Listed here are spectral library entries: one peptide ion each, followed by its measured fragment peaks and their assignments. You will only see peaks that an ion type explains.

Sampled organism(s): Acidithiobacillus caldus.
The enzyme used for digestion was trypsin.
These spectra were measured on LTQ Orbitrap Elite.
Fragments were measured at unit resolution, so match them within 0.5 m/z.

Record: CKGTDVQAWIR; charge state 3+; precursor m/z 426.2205
159.14:35 Imm-W / 232.05:26 b(2) / 273.13:220 y(4)++ / 288.12:141 y(2) /
302.62:198 b(6)++ / 337.19:261 y(5)++ / 366.65:606 b(7)++ / 402.19:423 b(8)++ /
474.28:572 y(3) / 475.24:59 y(3) isotope / 505.32:89 b(5) / 545.34:999 y(4) /
546.35:329 y(4) isotope / 551.84:87 b(10)++ / 604.31:188 b(6) / 673.41:92 y(5) /
674.26:13 y(5) isotope / 732.35:118 b(7) / 733.39:27 b(7) isotope / 803.37:19 b(8)
ID confidence: 99%

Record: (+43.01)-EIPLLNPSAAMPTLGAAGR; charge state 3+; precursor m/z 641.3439
371.74:49 y(8)++ / 431.30:55 y(5) / 496.38:14 b(4) / 525.35:49 b(10)++ /
590.87:59 b(11)++ / 737.47:40 b(14)-H2O++ / 742.51:302 y(8) / 819.03:999 y(17)++ /
873.53:19 y(9) / 875.56:22 y(18)++ / 944.58:15 y(10) / 978.56:12 b(9) /
1049.68:41 b(10) / 1180.75:12 b(11) / 1313.72:15 y(14)
ID confidence: 85%

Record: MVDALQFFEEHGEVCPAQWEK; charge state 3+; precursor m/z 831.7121
346.21:46 b(3) / 417.17:29 b(4) / 431.13:30 y(7)++ / 502.30:21 a(5) /
530.24:60 b(5) / 531.30:14 b(5) isotope / 658.36:62 b(6) / 706.81:35 y(12)++ /
758.42:73 y(6) / 767.39:64 b(13)++ / 817.35:130 b(14)++ / 844.90:49 y(14)++ /
861.39:115 y(7) / 918.43:228 y(15)++ / 960.47:85 y(8) / 982.43:364 y(16)++ /
1038.96:138 y(17)++ / 1074.55:104 y(18)++ / 1132.50:999 y(19)++
ID confidence: 99%